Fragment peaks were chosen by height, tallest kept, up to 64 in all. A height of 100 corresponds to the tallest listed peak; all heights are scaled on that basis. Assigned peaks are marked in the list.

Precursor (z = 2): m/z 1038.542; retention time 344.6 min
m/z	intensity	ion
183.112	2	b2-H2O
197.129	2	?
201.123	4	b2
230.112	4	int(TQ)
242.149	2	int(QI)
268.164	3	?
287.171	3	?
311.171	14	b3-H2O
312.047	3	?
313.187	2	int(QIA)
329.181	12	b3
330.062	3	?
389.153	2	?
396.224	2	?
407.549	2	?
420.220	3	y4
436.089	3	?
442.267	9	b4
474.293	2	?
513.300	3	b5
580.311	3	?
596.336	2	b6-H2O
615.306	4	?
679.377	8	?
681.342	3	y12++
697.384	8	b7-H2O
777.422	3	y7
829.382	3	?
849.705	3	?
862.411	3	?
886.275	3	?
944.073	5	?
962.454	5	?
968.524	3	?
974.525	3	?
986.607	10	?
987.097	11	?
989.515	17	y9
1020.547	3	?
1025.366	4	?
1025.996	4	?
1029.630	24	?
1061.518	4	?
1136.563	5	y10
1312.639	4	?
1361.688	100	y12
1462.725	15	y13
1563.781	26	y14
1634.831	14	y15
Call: VTQIATTPQFPDMILSASR, confident, 99%
PTMs: none
Calculated monoisotopic mass: 2075.0721 Da
Explained intensity: 66%
Backbone bonds with an ion: 10 of 18
Source protein: Small ribosomal subunit protein RACK1 (RACK1, P63244)
Organism: Homo sapiens
Precursor neutral mass: 2075.069 Da
Residues the ladder does not order: V1-T2, P8-Q9, P11-D12, M13-L15, S16-R19

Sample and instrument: The origin of the sample is Homo sapiens. Conditions of this sample: material: cell lysate tryptic digest; method: 1D RP UHPLC-MS/MS, 600 min gradient. Method used for fragmentation: HCD.